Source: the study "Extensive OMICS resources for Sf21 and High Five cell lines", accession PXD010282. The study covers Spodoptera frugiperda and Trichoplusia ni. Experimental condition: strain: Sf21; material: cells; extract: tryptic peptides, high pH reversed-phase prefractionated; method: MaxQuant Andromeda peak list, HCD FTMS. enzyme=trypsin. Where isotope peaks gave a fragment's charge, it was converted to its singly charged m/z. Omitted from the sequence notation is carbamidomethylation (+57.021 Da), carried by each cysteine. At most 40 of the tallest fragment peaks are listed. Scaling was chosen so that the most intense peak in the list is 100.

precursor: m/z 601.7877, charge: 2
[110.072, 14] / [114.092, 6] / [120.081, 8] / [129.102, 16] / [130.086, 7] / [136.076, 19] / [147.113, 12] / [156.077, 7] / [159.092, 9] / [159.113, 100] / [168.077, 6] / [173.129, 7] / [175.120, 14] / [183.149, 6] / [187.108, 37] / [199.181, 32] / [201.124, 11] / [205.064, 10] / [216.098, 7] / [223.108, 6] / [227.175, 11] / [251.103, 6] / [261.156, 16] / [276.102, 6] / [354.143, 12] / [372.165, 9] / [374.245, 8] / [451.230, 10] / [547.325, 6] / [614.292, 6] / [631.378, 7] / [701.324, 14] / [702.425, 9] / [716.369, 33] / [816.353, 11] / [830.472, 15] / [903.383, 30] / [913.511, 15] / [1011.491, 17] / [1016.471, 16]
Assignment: SVISDSYW(kyn)NK
P(correct): 0.90
Mods: oxidation to kynurenine on W8
Elemental formula: C53H79N13O19
Intensity explained: 59%
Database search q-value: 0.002
From protein: MICOS complex subunit MIC60 (LOC118270324, A0A9R0D698)
Neutral mass: 1201.561 Da
Labelled peaks: 129.10 y1-H2O+ | 130.09 y1-NH3+ | 136.08 immonium Y | 147.11 y1+ | 159.09 immonium W | 159.11 a2+ | 173.13 int IS-CO | 187.11 b2+ | 201.12 int IS | 223.11 int SY-CO | 251.10 int SY | 261.16 y2+ | 354.14 int YW(kyn) | 451.23 y3+ | 614.29 y4+ | 701.32 y5+ | 816.35 y6+ | 903.38 y7+ | 1016.47 y8+